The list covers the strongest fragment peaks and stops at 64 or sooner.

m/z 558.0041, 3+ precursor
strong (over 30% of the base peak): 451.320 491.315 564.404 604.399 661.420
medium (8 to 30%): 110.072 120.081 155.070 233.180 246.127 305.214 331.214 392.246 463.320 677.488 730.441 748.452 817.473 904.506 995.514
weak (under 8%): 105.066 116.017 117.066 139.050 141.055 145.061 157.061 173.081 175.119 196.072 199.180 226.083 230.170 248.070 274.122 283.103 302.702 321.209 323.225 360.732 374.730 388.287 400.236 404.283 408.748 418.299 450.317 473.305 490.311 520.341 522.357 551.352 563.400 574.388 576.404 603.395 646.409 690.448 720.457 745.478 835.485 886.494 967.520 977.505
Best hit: [TMTpro]-SVIGSSC[Carbamidomethyl]LIK[TMTpro]
Reliability: 0.99
Formula: C61[13C]14H132N14[15N]4O21S
Theoretical neutral mass: 1670.9886 Da
Mass error: +1.1 ppm
Matched intensity: 68%
Organism: Homo sapiens
Residues the ladder does not order: none
Annotation: 451.320 [y1], 491.315 [b2], 564.404 [y2], 604.399 [b3], 661.420 [b4], 392.246 [b1], 748.452 [b5], 817.473 [b6-H2O], 677.488 [y3], 305.214 [intact tag], 730.441 [b5-H2O], 995.514 [b7], 246.127 [internal C[Carbamidomethyl]L-CO], 463.320 [a2], 835.485 [b6], 967.520 [a7], 473.305 [b2-H2O], 145.061 [internal GS], 576.404 [a3], 720.457 [a5], 248.070 [internal SC[Carbamidomethyl]], 977.505 [b7-H2O], 274.122 [internal C[Carbamidomethyl]L], 117.066 [internal GS-CO]

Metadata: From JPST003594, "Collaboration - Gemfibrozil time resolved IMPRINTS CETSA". Sample organism: Homo sapiens. Conditions of this sample: strain: PC3; fraction: 17. Digestion protease: trypsin. Instrument: Q Exactive (fragmentation by HCD).